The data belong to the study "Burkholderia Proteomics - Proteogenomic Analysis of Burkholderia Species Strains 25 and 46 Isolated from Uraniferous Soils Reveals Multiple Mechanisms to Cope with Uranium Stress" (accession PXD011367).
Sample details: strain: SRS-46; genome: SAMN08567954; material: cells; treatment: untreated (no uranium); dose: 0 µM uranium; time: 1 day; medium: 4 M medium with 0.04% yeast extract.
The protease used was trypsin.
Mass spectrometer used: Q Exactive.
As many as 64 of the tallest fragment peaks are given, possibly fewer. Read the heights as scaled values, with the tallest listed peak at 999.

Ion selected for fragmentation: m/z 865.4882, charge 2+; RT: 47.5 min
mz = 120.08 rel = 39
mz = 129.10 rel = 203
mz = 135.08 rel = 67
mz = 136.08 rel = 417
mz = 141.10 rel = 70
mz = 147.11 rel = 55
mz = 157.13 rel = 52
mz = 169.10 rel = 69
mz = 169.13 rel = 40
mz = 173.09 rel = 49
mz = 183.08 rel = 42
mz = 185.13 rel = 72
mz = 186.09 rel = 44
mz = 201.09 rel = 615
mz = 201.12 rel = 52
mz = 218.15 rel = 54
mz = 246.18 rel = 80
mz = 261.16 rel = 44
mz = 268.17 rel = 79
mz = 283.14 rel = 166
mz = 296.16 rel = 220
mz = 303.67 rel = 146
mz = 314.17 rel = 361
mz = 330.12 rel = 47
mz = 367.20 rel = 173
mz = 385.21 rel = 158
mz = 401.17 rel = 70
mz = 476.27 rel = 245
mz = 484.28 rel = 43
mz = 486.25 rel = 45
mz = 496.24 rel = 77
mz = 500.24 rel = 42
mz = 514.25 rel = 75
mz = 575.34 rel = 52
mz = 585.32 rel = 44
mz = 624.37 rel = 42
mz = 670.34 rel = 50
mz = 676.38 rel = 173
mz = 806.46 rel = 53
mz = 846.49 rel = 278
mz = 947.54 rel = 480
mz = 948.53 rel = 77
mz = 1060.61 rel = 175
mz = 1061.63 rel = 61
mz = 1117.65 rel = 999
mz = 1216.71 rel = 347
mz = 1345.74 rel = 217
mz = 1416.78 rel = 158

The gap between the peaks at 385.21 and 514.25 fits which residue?
The observed gap, 129.04, agrees with the residue mass of glutamate (E), 129.04.

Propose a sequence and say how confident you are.
EALAEVGLTGLTVTEVK
Posterior probability: 99%

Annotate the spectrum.
y1 (147.11) | y2 (246.18) | y4 (476.27) | y5 (575.34) | y6 (676.38) | y8 (846.49) | y9 (947.54) | y11 (1117.65) | y12 (1216.71) | y13 (1345.74) | y14 (1416.78) | b2 (201.09) | b3 (314.17) | b4 (385.21) | b5 (514.25) | b7 (670.34) | y1-H2O (129.10) | b2-H2O (183.08) | b3-H2O (296.16) | b4-H2O (367.20) | b5-H2O (496.24) | a2 (173.09) | a5 (486.25) | internal-AL-CO (157.13) | internal-AL (185.13) | internal-TV (201.12)

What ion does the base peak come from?
m/z: 1117.65 | Ion: y11 | Description: the last 11 residues (GLTGLTVTEVK), charge 1+